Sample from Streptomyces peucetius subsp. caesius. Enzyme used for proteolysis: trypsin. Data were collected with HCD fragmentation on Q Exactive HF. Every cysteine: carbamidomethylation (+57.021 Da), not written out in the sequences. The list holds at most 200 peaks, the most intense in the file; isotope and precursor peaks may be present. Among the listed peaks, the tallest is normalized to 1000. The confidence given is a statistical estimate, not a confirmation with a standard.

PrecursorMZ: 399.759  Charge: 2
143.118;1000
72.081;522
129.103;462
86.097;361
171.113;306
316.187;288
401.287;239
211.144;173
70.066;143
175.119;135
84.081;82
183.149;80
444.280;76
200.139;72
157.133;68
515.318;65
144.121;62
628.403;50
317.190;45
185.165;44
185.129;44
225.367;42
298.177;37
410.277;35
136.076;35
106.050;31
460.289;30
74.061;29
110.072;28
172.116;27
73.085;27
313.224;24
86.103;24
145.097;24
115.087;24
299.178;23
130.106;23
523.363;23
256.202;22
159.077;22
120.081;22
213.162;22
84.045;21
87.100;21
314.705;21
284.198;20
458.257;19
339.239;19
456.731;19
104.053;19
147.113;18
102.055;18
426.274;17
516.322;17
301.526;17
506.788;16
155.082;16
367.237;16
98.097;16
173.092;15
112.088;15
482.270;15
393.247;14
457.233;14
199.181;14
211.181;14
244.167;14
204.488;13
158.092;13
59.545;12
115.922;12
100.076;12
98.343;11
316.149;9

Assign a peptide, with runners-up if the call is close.
- AVLAKPLS, probability 0.95

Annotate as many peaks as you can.
m/z 70.066: P immonium
m/z 72.081: V immonium
m/z 73.085: V immonium 13C
m/z 84.081: K-NH3 immonium
m/z 86.097: L/I immonium
m/z 87.100: L/I immonium 13C
m/z 106.050: y(1)
m/z 143.118: a(2)
m/z 144.121: a(2) 13C
m/z 157.133: internal LA-CO
m/z 171.113: b(2)
m/z 172.116: b(2) 13C
m/z 183.149: internal PL-CO
m/z 185.129: internal LA
m/z 185.165: internal VL-CO
m/z 200.139: internal AK
m/z 211.144: internal PL
m/z 213.162: internal VL
m/z 256.202: a(3)
m/z 284.198: b(3)
m/z 298.177: y(3)-H2O
m/z 313.224: internal LAK
m/z 314.705: y(6) 2+
m/z 316.187: y(3)
m/z 317.190: y(3) 13C
m/z 339.239: internal KPL
m/z 410.277: internal LAKP
m/z 426.274: y(4)-H2O
m/z 444.280: y(4)
m/z 515.318: y(5)
m/z 516.322: y(5) 13C
m/z 628.403: y(6)

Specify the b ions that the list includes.
b2 and b3.